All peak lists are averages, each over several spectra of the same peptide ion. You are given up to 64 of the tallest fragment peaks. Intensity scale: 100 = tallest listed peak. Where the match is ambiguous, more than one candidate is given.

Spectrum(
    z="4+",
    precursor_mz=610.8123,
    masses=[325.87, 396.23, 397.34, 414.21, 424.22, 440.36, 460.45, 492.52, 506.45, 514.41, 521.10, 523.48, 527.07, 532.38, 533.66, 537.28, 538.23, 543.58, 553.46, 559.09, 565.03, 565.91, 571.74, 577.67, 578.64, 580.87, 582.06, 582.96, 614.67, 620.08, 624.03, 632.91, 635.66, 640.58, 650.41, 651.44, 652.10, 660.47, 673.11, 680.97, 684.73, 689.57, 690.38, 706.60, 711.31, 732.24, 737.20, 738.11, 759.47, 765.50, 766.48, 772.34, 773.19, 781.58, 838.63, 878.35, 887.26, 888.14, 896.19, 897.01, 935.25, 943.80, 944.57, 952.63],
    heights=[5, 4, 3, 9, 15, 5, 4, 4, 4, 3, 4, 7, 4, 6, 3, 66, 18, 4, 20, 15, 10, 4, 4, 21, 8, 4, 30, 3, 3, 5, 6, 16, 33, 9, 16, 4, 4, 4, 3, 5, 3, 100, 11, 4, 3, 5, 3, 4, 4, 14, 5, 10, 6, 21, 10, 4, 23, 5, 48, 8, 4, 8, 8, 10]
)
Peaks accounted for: {"y3+": 424.22, "y4+": 537.28, "y5+": 650.41, "y6+": 765.50, "b10++": 632.91, "b11++": 689.57, "b13++": 781.58, "b14++": 838.63, "b15++": 896.19, "b16++": 952.63, "b16+++": 635.66, "a6+ or b13-H2O++": 772.34, "y4+ 13C": 538.23, "y5+ 13C": 651.44, "y6+ 13C": 766.48}
Sequence: NVY(ph)KSKDHLVIPSNDLINYK
Certainty: 65%
Competing matches: NVYKS(ph)KDHLVIPSNDLINYK (confidence 30%)

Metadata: This one is from Plasmodium falciparum. Fragmentation was carried out by CID. Fragment m/z values are accurate only to about 0.5.